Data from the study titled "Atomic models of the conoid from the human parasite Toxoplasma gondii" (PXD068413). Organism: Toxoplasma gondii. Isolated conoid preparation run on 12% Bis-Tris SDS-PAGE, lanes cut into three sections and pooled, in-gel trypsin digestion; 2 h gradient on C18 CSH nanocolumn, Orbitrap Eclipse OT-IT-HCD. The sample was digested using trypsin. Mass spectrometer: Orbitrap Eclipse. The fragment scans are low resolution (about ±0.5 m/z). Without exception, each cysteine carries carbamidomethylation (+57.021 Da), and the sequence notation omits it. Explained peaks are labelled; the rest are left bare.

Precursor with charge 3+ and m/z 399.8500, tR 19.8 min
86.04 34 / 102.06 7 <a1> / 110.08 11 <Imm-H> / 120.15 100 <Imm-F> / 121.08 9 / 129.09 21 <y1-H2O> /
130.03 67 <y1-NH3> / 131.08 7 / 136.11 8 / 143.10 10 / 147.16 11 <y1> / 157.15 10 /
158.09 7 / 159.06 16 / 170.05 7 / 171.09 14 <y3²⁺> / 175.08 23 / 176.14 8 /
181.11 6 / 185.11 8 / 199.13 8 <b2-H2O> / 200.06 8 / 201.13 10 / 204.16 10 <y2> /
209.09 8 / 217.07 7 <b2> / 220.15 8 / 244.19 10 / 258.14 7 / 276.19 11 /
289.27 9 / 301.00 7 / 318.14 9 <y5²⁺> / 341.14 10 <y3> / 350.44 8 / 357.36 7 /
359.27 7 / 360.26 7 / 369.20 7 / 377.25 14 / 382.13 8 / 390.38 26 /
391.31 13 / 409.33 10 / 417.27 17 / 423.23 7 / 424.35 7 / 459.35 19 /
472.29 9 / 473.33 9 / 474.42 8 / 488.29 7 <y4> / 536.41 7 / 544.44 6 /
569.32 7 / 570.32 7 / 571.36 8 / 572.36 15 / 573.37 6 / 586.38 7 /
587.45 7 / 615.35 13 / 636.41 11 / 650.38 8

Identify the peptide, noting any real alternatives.
ESFQAFM(ox)HGK - 99%

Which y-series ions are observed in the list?
y1, y2, y3, y4 and y5.

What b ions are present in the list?
b2.

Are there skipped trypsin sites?
Count: 0.